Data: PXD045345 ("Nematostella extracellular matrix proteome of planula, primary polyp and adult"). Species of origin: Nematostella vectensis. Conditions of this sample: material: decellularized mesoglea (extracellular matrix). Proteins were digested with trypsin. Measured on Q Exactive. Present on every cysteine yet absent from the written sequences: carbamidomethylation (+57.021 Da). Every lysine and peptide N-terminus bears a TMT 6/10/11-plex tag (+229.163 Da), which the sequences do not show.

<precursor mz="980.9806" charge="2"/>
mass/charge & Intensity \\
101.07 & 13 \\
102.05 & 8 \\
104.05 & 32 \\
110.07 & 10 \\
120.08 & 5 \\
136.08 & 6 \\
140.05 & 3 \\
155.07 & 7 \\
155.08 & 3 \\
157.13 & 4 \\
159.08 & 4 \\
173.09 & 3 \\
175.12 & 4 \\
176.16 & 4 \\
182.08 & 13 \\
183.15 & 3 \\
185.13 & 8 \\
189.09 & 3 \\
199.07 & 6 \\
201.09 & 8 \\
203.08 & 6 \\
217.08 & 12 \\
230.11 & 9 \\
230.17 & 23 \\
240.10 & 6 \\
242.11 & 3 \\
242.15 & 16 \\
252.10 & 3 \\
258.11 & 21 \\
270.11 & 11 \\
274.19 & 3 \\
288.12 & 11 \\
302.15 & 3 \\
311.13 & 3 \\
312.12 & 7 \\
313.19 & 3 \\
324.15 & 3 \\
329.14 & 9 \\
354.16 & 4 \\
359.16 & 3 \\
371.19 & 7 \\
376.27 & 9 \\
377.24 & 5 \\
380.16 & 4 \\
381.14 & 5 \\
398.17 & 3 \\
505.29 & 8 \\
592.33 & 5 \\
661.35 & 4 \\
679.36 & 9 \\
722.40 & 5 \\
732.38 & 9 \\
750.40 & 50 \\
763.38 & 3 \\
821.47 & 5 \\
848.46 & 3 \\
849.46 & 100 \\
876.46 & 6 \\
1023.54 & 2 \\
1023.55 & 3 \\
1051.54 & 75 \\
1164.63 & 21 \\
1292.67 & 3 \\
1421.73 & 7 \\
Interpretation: FQSSAVMALQEASEAY - very high, 99%
PTMs: only the fixed ones | Elemental formula: C83[13C]4H134N19[15N]O29S | Intensity explained: 86% | Cleavages seen: 10 of 15 | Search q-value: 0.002 | Neutral mass: 1959.947 Da | Cleavage: one end was not made by the enzyme
Peak labels:
  101.07 Imm-Q
  102.05 Imm-E
  104.05 Imm-M
  120.08 Imm-F
  136.08 Imm-Y
  157.13 internal-AL-28
  159.08 internal-SA
  173.09 internal-EA-28
  182.08 y1
  185.13 internal-AL
  189.09 internal-SE-28
  199.07 internal-SE-18
  201.09 internal-EA
  203.08 internal-MA
  217.08 internal-SE
  230.11 internal-QE-28
  230.17 whole tag
  240.10 internal-QE-18
  242.15 internal-LQ
  258.11 internal-QE
  270.11 internal-EAS-18
  288.12 internal-EAS
  302.15 internal-AVM
  311.13 internal-QEA-18
  313.19 internal-ALQ
  329.14 internal-QEA
  359.16 internal-ASEA
  371.19 internal-LQE
  377.24 b1
  505.29 b2
  592.33 b3
  661.35 b4-18
  679.36 b4
  722.40 a5
  732.38 b5-18
  750.40 b5
  821.47 a6
  849.46 b6
  1023.55 a8
  1051.54 b8
  1164.63 b9
  1421.73 b11